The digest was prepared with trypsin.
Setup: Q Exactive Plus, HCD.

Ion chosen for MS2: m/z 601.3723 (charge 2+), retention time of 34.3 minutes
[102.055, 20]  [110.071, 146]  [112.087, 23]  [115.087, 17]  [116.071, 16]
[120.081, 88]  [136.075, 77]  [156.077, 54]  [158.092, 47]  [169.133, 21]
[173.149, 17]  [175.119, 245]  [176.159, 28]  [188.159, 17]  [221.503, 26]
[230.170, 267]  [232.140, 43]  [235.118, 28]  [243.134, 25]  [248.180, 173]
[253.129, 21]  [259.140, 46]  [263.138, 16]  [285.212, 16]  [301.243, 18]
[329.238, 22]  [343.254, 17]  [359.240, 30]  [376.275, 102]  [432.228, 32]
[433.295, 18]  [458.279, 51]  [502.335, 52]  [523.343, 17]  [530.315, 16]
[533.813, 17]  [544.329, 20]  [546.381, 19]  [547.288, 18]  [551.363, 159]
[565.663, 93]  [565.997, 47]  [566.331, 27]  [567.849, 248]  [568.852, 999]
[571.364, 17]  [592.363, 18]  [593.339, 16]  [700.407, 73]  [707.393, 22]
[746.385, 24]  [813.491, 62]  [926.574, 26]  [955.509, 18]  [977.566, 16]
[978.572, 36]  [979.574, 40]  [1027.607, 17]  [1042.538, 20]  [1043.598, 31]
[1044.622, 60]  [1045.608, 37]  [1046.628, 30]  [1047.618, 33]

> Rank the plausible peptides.
  (+229.16)-DLIEILTR (secure)

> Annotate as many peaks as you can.
y1+ (175.12) | y4+ (502.34) | b2+ (458.28) | b3+ (571.36) | b4+ (700.41) | b5+ (813.49) | b6+ (926.57) | y1-NH3+ (158.09) | y2-NH3+ (259.14) | precursor-H2O++ (592.36) | imm(E) (102.06) | imm(R-NH3) (112.09) | cleaved tag (230.17)

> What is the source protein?
glycine dehydrogenase (aminomethyl-transferring) (E8L03_06065, A0ABX6NFY4), residues 438 to 445 (shared; other genes: 1).